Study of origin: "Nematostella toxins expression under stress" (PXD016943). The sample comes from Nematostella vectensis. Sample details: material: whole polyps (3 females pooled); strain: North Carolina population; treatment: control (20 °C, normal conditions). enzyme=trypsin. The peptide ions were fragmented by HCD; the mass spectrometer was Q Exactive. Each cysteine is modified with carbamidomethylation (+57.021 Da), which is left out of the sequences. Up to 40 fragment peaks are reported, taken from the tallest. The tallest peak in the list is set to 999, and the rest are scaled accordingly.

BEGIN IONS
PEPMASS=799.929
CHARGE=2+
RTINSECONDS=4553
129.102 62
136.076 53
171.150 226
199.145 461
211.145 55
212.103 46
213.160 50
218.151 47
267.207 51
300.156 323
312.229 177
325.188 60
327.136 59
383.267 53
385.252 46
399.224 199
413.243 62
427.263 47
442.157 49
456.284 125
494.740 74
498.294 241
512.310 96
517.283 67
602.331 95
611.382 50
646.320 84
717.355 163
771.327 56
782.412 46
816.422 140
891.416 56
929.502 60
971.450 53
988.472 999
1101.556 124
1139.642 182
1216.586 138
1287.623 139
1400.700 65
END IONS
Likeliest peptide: VVIADLPSSDGNNVAK, 99%
Modifications: none
Share of listed intensity explained: 76%
Organism: Nematostella vectensis
Observed mass: 1597.843 Da
Residues whose order the peaks leave open: G11-V14, A15-K16
Annotation: y1-H2O (129.102); a2 (171.150); b2 (199.145); internal LP (211.145); internal VI (213.160); y2 (218.151); internal IAD (300.156); b3 (312.229); b4 (383.267); internal VIAD (399.224); internal IADL (413.243); y10^2+ (494.740); b5 (498.294); y6 (602.331); b6 (611.382); y7 (717.355); y9 (891.416); y10-NH3 (971.450); y10 (988.472); y11 (1101.556); y12 (1216.586); y13 (1287.623); y14 (1400.700)